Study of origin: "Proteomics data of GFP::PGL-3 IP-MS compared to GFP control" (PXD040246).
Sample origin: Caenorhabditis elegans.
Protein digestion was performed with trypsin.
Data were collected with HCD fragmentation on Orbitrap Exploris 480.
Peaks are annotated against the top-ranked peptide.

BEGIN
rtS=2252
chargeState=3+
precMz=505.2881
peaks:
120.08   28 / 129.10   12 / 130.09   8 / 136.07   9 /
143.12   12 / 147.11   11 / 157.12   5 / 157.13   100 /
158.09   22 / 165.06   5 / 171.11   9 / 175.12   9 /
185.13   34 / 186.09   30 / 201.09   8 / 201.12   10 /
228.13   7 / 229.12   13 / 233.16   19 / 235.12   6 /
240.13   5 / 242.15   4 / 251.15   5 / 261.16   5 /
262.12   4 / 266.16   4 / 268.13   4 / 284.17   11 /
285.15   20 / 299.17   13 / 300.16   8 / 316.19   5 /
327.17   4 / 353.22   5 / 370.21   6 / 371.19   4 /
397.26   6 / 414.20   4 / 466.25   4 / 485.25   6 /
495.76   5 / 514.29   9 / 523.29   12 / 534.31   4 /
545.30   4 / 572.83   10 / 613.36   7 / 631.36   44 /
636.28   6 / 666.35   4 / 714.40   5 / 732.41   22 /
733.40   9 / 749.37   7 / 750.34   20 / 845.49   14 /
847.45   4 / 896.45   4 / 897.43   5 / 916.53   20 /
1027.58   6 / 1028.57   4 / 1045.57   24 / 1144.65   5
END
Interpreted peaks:
- 157.13: a2
- 631.36: y5
- 185.13: b2
- 186.09: NA internal
- 1045.57: y9
- 158.09: NA-CO internal
- 732.41: y6
- 916.53: y8
- 285.15: NAV internal
- 845.49: y7
- 299.17: b3
- 229.12: VE internal
- 523.29: y9(2+)
- 129.10: y1-H2O
- 143.12: AV-CO internal
- 284.17: y2
- 147.11: y1
- 201.12: VE-CO internal
- 572.83: y10(2+)
- 171.11: AV internal
- 514.29: y9-H2O(2+)
- 201.09: EA internal
- 130.09: y1-NH3
- 228.13: LN internal
- 1027.58: y9-H2O
- 397.26: y3
- 370.21: b4
- 235.12: PH internal
- 714.40: y6-H2O
- 316.19: y5(2+)
- 251.15: HL internal
- 1144.65: y10
- 266.16: y2-H2O
- 414.20: NAVE internal
- 1028.57: y9-NH3
- 534.31: y4
Peptide matches:
- ALNAVEALTPHLHK | confident
Formula: C68H112N20O19; Monoisotopic mass: 1512.8413 Da; Error: +0.8 ppm; Share of listed intensity explained: 72%; Cleavages seen: 12 of 13; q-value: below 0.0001; Source protein: Beta-catenin-like protein hmp-2 (hmp-2, O44326); Location: 203-216; Measured neutral mass: 1512.842 Da